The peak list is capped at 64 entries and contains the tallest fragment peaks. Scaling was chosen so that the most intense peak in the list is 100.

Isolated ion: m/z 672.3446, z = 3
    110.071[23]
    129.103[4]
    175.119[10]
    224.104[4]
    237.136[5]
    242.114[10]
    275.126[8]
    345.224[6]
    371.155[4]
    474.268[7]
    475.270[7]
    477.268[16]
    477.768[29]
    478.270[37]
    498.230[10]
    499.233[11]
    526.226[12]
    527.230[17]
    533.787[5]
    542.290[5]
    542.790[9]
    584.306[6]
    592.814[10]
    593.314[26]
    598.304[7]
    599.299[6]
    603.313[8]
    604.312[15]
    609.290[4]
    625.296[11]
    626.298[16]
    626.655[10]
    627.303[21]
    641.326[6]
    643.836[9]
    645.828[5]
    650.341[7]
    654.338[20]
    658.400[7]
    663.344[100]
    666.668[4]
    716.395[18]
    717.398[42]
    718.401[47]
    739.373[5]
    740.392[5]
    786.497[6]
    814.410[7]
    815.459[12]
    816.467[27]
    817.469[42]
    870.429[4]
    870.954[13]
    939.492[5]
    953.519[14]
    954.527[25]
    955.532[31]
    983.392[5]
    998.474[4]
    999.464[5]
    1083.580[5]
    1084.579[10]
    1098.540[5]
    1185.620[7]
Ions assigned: 110.071: imm. H, 870.954: y14++, 175.119: y1, 626.655: y15+++, 275.126: b2, 814.410: y13++, 658.400: y5, 786.497: y6, 939.492: y15++, 983.392: b8, 666.668: precursor-NH3+++
Assignment: HHIDSYDDFVKNKIQR
Confidence: 90%
Chemical formula: C89H135N27O27
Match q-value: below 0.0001
From protein: DNA-directed RNA polymerase (rpoB2, Q6LXJ0)
Residues: 19-34
Organism: Methanococcus maripaludis
Order not fixed by the main ion series: D4-D8, F9-V10, N12-Q15
Another precursor seems to contribute: GTTEHVIEEVAR (2+), giving 345.224: y3, 474.268: y4, 526.226: b5, 603.313: y5, 625.296: b6, 716.395: y6, 815.459: y7

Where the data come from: Organisms in this study: Nitratidesulfovibrio vulgaris str. Hildenborough and Methanococcus maripaludis S2. Recorded for this sample: treatment: monoculture; material: whole cells; medium: CCMA medium, anaerobic, 37 °C; time: stationary phase. Enzyme: trypsin. Run on Orbitrap Exploris 480, fragmented with HCD.